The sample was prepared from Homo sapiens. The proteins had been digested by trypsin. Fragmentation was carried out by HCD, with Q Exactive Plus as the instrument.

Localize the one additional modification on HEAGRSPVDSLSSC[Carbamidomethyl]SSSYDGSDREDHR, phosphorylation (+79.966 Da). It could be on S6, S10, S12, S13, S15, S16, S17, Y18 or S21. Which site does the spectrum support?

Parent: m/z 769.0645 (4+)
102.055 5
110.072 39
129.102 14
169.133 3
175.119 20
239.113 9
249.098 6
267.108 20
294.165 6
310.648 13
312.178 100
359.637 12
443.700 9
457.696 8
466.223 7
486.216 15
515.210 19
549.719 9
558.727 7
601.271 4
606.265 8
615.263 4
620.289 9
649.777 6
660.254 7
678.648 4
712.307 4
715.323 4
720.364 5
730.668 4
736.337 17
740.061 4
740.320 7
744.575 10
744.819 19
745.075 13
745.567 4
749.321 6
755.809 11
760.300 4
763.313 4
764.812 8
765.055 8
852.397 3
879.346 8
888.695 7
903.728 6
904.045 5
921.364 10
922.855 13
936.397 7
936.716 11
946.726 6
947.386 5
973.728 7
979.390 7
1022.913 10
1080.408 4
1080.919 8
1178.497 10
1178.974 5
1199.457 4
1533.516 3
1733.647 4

Ion evidence (b6^2 at 359.637, b9^2 at 515.210 and y18^2 at 1022.913) fits S6, not S10. The ion evidence from b6^2 at 359.637, b9^2 at 515.210 and y16^2 at 922.855 matches a modified S6 and not a modification on S12. S6 fits b6^2 at 359.637, b9^2 at 515.210 and y16^2 at 922.855; the alternative, S13, fails to. The answer is S6, corresponding to HEAGRS[Phospho]PVDSLSSC[Carbamidomethyl]SSSYDGSDREDHR.

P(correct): 0.99
Peaks accounted for: 102.055 E immonium; 110.072 H immonium; 175.119 y1; 239.113 a2; 249.098 b2-H2O; 267.108 b2; 294.165 y2-H2O; 310.648 b6-H3PO4^2; 312.178 y2; 359.637 b6^2; 457.696 b8^2; 466.223 b9-H3PO4^2; 486.216 y8^2; 515.210 b9^2; 549.719 b10-H2O^2; 558.727 b10^2; 606.265 b11-H2O^2; 615.263 b11^2; 620.289 b6-H3PO4; 649.777 b12-H2O^2; 660.254 y11-NH3^2; 744.575 precursor-H3PO4^4; 744.819 precursor-H3PO4^4 isotope; 745.075 precursor-H3PO4^4 2nd isotope; 755.809 y13^2; 764.812 precursor-NH3^4; 879.346 y15^2; 921.364 b25^3; 922.855 y16^2; 979.390 y17^2; 1022.913 y18^2; 1080.408 b20^2; 1080.919 b20^2 isotope; 1178.497 y21^2